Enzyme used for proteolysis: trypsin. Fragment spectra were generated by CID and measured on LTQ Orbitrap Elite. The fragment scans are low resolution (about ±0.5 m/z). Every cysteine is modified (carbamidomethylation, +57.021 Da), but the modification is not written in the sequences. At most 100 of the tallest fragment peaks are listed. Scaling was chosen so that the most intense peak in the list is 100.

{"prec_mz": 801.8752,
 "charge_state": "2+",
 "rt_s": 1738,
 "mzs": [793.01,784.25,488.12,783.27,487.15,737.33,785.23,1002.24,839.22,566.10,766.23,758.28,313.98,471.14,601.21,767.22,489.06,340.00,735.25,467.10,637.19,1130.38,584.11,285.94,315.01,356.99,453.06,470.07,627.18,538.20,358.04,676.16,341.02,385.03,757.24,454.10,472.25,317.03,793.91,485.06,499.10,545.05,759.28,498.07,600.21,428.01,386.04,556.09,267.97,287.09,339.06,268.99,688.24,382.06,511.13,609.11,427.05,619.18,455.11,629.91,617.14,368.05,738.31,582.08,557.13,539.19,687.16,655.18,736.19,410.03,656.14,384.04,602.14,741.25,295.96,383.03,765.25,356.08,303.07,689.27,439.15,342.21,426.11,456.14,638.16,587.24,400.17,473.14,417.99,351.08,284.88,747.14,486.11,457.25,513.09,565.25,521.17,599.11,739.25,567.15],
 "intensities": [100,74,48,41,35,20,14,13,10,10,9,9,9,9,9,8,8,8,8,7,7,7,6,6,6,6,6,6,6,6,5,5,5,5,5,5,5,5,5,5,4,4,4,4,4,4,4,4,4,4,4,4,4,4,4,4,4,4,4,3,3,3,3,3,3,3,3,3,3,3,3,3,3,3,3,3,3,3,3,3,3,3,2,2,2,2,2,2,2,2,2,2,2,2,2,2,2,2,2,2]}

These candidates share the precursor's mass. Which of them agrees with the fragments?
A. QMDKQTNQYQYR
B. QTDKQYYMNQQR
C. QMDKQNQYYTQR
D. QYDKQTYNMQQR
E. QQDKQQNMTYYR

Final answer: B, QTDKQYYMNQQR. A count of matched b and y ions gives 4 for A, 14 for B, 5 for C, 10 for D and 3 for E.

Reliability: confident, 99%
Peaks accounted for: 793.01 is prec-H2O²⁺, 1002.24 is y7, 839.22 is y6, 566.10 is y8²⁺, 601.21 is b5, 1130.38 is y8, 584.11 is b5-NH3, 676.16 is y5, 317.03 is a3, 545.05 is y4, 602.14 is b5+i, 303.07 is y2